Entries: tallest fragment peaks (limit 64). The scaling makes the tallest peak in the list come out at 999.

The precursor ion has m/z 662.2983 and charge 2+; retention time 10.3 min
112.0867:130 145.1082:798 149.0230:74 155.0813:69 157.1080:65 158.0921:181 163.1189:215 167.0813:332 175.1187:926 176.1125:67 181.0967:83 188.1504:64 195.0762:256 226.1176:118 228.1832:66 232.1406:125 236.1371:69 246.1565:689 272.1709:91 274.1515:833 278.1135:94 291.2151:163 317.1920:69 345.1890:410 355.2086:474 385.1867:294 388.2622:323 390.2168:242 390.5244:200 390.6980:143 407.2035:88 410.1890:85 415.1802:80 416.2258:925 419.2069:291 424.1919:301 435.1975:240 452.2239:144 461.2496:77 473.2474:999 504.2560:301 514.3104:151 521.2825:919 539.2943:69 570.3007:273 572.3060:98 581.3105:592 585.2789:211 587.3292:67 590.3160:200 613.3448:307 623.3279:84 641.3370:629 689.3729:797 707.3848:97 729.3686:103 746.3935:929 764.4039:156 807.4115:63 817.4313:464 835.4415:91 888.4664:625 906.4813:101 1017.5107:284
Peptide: (+144.10)-EAAGPAPS(+79.97)PM(+15.99)R
Certainty: almost certain, 99%
Precursor mass error: +0.6 ppm; Bond coverage: 8 of 10; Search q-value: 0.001; Protein's organism: Homo sapiens; Stretches of unproven order: P7-S8, P9-M10
Ions assigned:
R-NH3 immonium	112.0867
whole tag	145.1082
y1-H2O	157.1080
y1-NH3	158.0921
y1	175.1187
AGP internal	226.1176
a1	246.1565
b1	274.1515
a2	317.1920
b2	345.1890
y3-CH4SO	355.2086
b3	416.2258
y3	419.2069
b4	473.2474
b5	570.3007
y5-H3PO4	585.2789
a6	613.3448
b6-H2O	623.3279
b6	641.3370
b8-H3PO4	807.4115

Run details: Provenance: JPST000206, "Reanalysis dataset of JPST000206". Source species: Homo sapiens. Conditions of this sample: strain: HCT116; material: cells; extract: IMAC phosphopeptide enrichment; itraq mix: metastatic clone (116, 117) and non-metastatic parent clone (114, 115). Digestion enzyme: trypsin. The spectra were recorded on LTQ Orbitrap Velos.